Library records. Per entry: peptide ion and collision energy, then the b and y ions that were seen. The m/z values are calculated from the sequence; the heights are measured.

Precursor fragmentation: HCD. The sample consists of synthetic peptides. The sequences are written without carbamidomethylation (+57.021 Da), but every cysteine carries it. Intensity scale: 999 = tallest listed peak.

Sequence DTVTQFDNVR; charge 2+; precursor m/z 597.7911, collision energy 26
175.119 (70) y1
217.082 (350) b2
274.187 (50) y2
316.150 (160) b3
388.230 (110) y3
389.696 (80) y6++
417.198 (230) b4
440.220 (230) y7++
489.754 (160) y8++
503.257 (260) y4
540.278 (10) y9++
545.257 (40) b5
650.326 (689) y5
692.325 (20) b6
778.384 (490) y6
879.432 (999) y7
978.500 (160) y8

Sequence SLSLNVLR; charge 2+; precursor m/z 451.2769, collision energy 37
175.119 (180) y1
201.123 (208) b2
288.155 (28) b3
288.203 (55) y2
387.271 (69) y3
501.314 (291) y4
614.398 (166) y5
701.430 (999) y6

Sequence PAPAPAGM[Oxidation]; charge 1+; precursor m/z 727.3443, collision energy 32
166.053 (60) y1
169.097 (230) b2
223.075 (130) y2
266.150 (220) b3
294.112 (70) y3
337.187 (250) b4
391.165 (999) y4
505.277 (50) b6
559.254 (280) y6
562.298 (120) b7